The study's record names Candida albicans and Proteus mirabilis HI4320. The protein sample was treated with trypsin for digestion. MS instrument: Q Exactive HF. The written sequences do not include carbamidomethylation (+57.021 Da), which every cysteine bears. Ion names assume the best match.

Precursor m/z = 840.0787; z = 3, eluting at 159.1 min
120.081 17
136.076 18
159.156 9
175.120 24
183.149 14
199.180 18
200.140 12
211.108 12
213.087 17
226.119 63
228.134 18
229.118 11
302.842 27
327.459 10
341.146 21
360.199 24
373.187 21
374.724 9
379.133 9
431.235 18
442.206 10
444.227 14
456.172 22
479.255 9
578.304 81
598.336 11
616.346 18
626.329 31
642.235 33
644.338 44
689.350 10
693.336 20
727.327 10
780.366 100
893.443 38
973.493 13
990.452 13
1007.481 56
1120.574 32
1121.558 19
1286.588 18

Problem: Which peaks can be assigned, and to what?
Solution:
ion	m/z
y1	175.120
y3	360.199
y4	431.235
y5	578.304
y6	693.336
y7	780.366
y8	893.443
y9	1007.481
y10	1120.574
b4	444.227
b6	644.338
y9-NH3	990.452
b6-H2O	626.329
a6	616.346
IN-CO internal	200.140
PD internal	213.087
PQ internal	226.119
IN internal	228.134
PDQ internal	341.146
PQF internal	373.187
PDQD internal	456.172
PDQDGE internal	642.235
F immonium	120.081

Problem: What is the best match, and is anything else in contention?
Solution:
1. APQFSLPDQDGEIINLSDFAGQR - 0.99

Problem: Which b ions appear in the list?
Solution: b4 and b6.